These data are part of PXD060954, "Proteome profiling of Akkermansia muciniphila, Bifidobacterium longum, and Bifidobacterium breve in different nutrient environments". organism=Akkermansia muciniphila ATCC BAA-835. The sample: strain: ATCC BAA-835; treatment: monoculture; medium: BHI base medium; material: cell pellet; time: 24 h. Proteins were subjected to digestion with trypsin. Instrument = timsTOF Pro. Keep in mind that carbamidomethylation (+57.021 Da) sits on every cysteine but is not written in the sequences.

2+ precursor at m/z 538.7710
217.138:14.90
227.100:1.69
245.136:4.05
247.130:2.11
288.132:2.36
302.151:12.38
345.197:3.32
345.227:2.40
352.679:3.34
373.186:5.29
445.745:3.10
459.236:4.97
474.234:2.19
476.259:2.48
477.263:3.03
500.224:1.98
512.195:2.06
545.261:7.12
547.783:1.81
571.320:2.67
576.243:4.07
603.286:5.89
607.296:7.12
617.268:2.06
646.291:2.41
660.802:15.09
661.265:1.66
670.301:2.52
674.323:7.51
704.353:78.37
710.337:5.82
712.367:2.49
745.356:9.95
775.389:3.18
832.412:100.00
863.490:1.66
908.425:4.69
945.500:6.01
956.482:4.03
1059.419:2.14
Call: MIGAPMMGIR [confident, 99%]
Error: -6.1 ppm
Explained intensity: 69%
Source protein: Uncharacterized protein (Amuc_1993, B2UP33)
Residues: 163-172
Organism: Akkermansia muciniphila
Observed mass: 1075.527 Da
Order not fixed by the main ion series: G8-R10
Explained peaks:
m/z 217.14: a2
m/z 302.15: b3
m/z 345.23: y3
m/z 352.68: y6²⁺
m/z 373.19: b4
m/z 459.24: y4-NH3
m/z 476.26: y4
m/z 607.30: y5
m/z 704.35: y6
m/z 775.39: y7
m/z 832.41: y8
m/z 945.50: y9